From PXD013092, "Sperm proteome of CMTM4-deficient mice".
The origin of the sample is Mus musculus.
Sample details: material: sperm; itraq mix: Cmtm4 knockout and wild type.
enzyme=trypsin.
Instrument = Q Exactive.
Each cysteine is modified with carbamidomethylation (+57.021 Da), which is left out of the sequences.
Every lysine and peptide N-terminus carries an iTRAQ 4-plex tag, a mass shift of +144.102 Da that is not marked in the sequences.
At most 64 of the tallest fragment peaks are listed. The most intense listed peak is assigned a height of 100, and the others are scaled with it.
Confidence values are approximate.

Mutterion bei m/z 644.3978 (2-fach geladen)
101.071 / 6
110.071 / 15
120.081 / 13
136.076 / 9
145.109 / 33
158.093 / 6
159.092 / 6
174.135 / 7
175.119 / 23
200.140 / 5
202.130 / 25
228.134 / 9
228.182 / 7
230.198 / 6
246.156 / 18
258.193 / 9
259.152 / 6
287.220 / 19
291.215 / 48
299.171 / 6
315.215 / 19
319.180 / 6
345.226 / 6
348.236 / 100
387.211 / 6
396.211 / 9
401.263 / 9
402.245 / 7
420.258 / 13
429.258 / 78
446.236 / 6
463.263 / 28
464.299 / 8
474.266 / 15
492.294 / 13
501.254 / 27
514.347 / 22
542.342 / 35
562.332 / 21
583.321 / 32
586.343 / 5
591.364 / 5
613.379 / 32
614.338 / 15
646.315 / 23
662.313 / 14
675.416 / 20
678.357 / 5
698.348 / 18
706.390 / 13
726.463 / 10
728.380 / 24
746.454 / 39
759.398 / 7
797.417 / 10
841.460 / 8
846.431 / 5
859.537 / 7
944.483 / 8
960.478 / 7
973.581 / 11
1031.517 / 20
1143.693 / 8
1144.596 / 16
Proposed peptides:
1. GINIALVN[Deamidated]GK - secure
PTMs: deamidation on N8
Formula: C52[13C]6H102N14[15N]2O16
Matched intensity: 55%
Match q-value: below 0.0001
From protein: Protein FAM3C (Fam3c, Q91VU0)
Protein's organism: Mus musculus
Precursor neutral mass: 1286.781 Da
Order taken from the database: none
Peaks accounted for:
* 348.24 = y(2)
* 429.26 = b(3)
* 291.22 = y(1)
* 746.45 = y(6)
* 542.34 = b(4)
* 145.11 = cleaved tag
* 613.38 = b(5)
* 463.26 = y(3)
* 202.13 = b(1)
* 514.35 = a(4)
* 562.33 = y(4)
* 675.42 = y(5)
* 287.22 = a(2)
* 315.22 = b(2)
* 973.58 = y(8)
* 726.46 = b(6)
* 401.26 = a(3)
* 228.13 = internal-IN
* 859.54 = y(7)
* 174.14 = a(1)
* 299.17 = internal-NIA
* 446.24 = y(3)-17
* 200.14 = internal-IN-28